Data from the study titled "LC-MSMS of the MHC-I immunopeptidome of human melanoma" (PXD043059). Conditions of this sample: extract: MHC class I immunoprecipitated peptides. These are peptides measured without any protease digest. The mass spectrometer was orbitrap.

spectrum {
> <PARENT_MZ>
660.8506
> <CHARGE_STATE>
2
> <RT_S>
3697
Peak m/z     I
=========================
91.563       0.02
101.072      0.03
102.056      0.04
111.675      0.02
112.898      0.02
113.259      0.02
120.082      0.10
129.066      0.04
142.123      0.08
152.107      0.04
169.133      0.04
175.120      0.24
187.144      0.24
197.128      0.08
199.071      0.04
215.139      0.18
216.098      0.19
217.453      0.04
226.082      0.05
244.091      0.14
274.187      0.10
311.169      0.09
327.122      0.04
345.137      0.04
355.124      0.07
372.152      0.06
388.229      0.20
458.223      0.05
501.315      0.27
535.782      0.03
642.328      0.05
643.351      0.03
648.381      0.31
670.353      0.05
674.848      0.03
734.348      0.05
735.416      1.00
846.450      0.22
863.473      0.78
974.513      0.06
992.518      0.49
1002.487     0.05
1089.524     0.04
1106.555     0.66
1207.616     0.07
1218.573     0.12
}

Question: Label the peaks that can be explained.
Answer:
175.120 y(1)
274.187 y(2)
388.229 y(3)
501.315 y(4)
648.381 y(5)
735.416 y(6)
863.473 y(7)
992.518 y(8)
1106.555 y(9)
1207.616 y(10)
215.139 b(2)
458.223 b(4)
846.450 y(7)-NH3
974.513 y(8)-H2O
1089.524 y(9)-NH3
197.128 b(2)-H2O
311.169 b(3)-H2O
187.144 a(2)
216.098 internal TN
226.082 internal NE-H2O
244.091 internal NE
372.152 internal NEQ
101.072 Q immonium
102.056 E immonium
120.082 F immonium

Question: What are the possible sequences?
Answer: LTNEQSFLNVR, probability 0.99

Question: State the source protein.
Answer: Ras-related protein Rab-27A (RAB27A, P51159), residues 101 to 111.

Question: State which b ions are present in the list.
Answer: b2 and b4.

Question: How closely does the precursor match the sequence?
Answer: The mass error is +2.5 ppm, as the calculated m/z is 660.8490.

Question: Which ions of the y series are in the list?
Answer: y1, y2, y3, y4, y5, y6, y7, y8, y9 and y10.